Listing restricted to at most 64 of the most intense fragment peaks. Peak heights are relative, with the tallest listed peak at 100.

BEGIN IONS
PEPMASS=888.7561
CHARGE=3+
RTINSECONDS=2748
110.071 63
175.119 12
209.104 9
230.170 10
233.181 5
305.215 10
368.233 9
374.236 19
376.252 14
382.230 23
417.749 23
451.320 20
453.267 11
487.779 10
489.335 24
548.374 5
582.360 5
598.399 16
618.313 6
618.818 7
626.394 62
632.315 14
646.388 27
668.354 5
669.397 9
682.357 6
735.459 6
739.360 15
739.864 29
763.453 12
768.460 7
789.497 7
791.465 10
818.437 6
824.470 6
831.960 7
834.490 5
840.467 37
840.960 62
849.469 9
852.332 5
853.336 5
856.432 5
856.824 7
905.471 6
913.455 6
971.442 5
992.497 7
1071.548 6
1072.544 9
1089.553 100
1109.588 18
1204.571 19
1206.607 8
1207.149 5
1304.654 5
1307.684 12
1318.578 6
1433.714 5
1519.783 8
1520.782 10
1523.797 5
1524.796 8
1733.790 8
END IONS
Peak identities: 1089.55 = y11+, 110.07 = immonium H, 626.39 = b3+, 646.39 = y6+, 489.34 = b2+, 382.23 = b4++, 417.75 = b5++, 1204.57 = y12+, 598.40 = a3+, 739.36 = b11-H3PO4++, 632.32 = b9-H3PO4++, 376.25 = b1+, 175.12 = y1+, 763.45 = b4+, 453.27 = b6++, 305.22 = cleaved tag, 487.78 = b7-H3PO4++, 209.10 = internal HA, 992.50 = y10+, 818.44 = y8+, 735.46 = a4+, 1071.55 = y11-H2O+, 905.47 = y9+, 834.49 = b5+
Candidate: (+304.21)-ALHHAAS(+79.97)C(+57.02)EVDPSSGDSISLAR (confidence 99%)
Mods: a TMTpro tag on the N-terminus, phosphorylation on S7 and carbamidomethylation on C8
Theoretical neutral mass: 2663.2335 Da
Error: +4.9 ppm
Bond coverage: 13 of 21
From protein: Calmodulin-regulated spectrin-associated protein 1 (CAMSAP1, Q5T5Y3)
Location: 476-497
Measured neutral mass: 2663.246 Da
Termini: one end was not made by the enzyme
Residues whose order the peaks leave open: S7-V10, G15-D16, S17-A21

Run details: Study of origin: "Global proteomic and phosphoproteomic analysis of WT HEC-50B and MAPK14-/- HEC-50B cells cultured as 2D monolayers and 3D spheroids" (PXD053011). The sample is from Homo sapiens. Sample details: strain: HEC-50B; material: cells; time: 12 days culture; extract: phosphopeptides (Fe-NTA enrichment); mixed conditions: wild type and MAPK14 knockout, 2D monolayer and 3D spheroid; fraction: 2. Digestion of the proteins employed trypsin. Acquired on Orbitrap Exploris 480 with HCD.